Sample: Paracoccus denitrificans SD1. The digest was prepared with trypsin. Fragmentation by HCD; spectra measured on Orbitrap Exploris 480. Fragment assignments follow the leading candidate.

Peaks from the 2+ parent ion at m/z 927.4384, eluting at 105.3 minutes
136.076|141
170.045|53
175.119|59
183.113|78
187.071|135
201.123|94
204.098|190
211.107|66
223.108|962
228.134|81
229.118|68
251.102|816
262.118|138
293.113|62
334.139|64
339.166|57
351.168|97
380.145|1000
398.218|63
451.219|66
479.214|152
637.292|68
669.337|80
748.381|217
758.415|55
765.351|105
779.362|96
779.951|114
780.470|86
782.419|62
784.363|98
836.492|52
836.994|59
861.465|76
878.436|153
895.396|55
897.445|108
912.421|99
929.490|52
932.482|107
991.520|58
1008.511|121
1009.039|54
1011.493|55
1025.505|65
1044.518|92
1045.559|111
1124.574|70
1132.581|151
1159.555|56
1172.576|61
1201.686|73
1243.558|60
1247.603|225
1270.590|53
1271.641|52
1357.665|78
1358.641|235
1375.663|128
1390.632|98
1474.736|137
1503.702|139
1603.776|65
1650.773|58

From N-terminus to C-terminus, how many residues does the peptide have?
16 residues.

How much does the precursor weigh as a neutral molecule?
1852.862 Da; that is (m/z − 1.00728) times 2.

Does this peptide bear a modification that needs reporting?
No modification to report.

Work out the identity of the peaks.
y2 +NA 204.098 | y3 +F 351.168 | y6 +HFL 748.381 | y7 +L 861.465 | y10 +GDV 1132.581 | y11 +D 1247.603 | y12 +Q 1375.663 | y13 +V 1474.736 | y14 +E 1603.776 | b2 +SY 251.102 | b3 +E 380.145 | b4 +V 479.214 | b11 1243.558 | b12 +F 1390.632 | b13 +L 1503.702 | b14 +F 1650.773 | y2-NH3 187.071 | y3-NH3 334.139 | y12-H2O 1357.665 | y12-NH3 1358.641 | a2 223.108 | a4 451.219 | internal-EV-CO 201.123 | internal-EV-H2O 211.107 | internal-VQ 228.134 | internal-EV 229.118 | internal-FN 262.118 | internal-YE 293.113 | internal-LHF 398.218 | imm. Y 136.076

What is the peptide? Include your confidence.
SYEVQDGDVLHFLFNA [99%]

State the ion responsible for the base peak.
Peak at m/z 380.145, assigned b3: the first 3 residues (SYE), charge 1+.